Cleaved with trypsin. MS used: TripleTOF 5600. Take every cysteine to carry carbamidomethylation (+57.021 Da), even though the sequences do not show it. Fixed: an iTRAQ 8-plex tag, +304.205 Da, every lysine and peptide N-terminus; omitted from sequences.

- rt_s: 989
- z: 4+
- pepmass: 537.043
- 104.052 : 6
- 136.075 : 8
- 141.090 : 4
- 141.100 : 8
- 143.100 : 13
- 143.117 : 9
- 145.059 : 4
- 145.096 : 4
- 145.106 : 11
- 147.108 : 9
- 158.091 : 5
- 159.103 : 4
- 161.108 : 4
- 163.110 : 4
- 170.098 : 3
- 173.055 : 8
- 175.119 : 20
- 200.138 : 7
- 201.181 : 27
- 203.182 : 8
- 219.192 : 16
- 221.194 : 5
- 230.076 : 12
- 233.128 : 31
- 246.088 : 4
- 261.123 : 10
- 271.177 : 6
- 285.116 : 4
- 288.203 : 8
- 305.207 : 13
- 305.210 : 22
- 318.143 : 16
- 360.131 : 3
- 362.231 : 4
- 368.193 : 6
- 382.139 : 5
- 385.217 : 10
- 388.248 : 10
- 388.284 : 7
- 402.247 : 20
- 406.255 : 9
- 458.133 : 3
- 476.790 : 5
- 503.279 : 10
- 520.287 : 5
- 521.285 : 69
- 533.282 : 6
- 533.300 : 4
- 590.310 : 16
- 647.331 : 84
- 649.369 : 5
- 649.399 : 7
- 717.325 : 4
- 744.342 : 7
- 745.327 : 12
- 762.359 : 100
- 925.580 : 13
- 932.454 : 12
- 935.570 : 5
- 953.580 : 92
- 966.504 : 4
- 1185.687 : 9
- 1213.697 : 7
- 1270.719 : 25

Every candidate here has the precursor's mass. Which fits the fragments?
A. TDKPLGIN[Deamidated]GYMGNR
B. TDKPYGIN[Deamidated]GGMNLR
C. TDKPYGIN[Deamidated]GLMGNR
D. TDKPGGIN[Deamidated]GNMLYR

B fits best. A count of matched b and y ions gives 4 for A, 13 for B, 10 for C and 4 for D.

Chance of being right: 99%
Assignments: 104.052 = Imm-M, 136.075 = Imm-Y, 145.059 = int. N[Deamidated]G-CO, 158.091 = y1-NH3, 173.055 = int. N[Deamidated]G, 175.119 = y1, 230.076 = int. N[Deamidated]GG, 233.128 = int. PY-CO, 246.088 = int. MN, 261.123 = int. PY, 271.177 = y2-NH3, 288.203 = y2, 305.210 = intact tag, 318.143 = int. PYG, 360.131 = int. GGMN, 385.217 = y3-NH3, 402.247 = y3, 406.255 = b1, 503.279 = b2-H2O, 521.285 = b2, 533.282 = y4, 590.310 = y5, 647.331 = y6, 745.327 = y7-NH3, 762.359 = y7, 925.580 = a3, 932.454 = y9, 935.570 = b3-H2O, 953.580 = b3, 1213.697 = b5, 1270.719 = b6